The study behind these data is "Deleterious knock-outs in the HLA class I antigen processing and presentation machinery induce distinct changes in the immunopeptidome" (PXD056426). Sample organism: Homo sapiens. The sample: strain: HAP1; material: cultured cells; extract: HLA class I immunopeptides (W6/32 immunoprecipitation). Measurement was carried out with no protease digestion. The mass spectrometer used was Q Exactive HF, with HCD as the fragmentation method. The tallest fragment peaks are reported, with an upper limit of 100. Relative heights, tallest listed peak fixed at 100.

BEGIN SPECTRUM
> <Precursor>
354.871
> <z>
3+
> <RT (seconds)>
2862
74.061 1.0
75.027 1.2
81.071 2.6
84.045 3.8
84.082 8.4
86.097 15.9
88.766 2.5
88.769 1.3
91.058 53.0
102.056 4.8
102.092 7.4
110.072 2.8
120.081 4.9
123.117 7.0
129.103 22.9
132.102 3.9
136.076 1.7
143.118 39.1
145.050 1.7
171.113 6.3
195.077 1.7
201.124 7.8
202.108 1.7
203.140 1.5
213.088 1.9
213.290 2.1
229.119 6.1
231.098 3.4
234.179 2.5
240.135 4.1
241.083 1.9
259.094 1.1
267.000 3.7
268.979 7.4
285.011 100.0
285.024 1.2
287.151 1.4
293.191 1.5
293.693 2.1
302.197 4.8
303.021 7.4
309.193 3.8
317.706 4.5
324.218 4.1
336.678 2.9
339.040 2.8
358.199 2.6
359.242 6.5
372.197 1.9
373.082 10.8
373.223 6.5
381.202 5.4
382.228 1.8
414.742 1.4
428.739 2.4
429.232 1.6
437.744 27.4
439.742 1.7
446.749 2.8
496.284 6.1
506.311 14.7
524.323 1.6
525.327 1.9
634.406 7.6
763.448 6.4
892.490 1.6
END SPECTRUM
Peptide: AVEEKFRAL
Match confidence: 99%
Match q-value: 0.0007
Protein's organism: Homo sapiens
Fragment matches: 132.10 is y(1) +L, 203.14 is y(2) +A, 359.24 is y(3) +R, 506.31 is y(4) +F, 634.41 is y(5) +K, 317.71 is y(5)²⁺, 763.45 is y(6) +E, 382.23 is y(6)²⁺, 892.49 is y(7) +E, 446.75 is y(7)²⁺, 496.28 is y(8)²⁺ +V, 171.11 is b(2) +AV, 309.19 is y(5)-NH3²⁺, 373.22 is y(6)-H2O²⁺, 437.74 is y(7)-H2O²⁺, 143.12 is a(2), 84.05 is immonium E-H2O, 84.08 is immonium K-NH3, 86.10 is immonium L/I, 102.06 is immonium E, 120.08 is immonium F